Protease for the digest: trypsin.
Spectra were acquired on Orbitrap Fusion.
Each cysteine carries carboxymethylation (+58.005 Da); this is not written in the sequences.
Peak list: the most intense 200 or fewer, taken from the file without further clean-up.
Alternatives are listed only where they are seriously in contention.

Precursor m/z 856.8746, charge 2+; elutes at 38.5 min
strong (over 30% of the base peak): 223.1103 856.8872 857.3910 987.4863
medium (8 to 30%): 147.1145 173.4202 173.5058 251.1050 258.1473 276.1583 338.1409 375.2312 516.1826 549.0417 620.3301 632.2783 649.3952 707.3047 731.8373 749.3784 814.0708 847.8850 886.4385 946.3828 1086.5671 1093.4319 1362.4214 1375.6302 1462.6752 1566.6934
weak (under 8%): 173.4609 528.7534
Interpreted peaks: 147.11: y(1) +K; 276.16: y(2) +E; 375.23: y(3) +V; 620.33: y(6) +GST; 749.38: y(7) +E; 886.44: y(8) +H; 987.49: y(9) +T; 1086.57: y(10) +V; 1375.63: y(12) +CQ; 1462.68: y(13) +S; 731.84: y(13)(2+); 251.11: b(2) +SY; 338.14: b(3) +S; 1093.43: b(9); 258.15: y(2)-H2O; 946.38: b(8)-H2O; 223.11: a(2); 847.89: parent-H2O(2+); 856.89: parent(2+); 857.39: parent(2+)+i
Top hit: SYSCQVTHEGSTVEK (confidence 99%)
Mods: only the fixed ones
Precursor mass error: -0.7 ppm
Share of listed intensity explained: 79%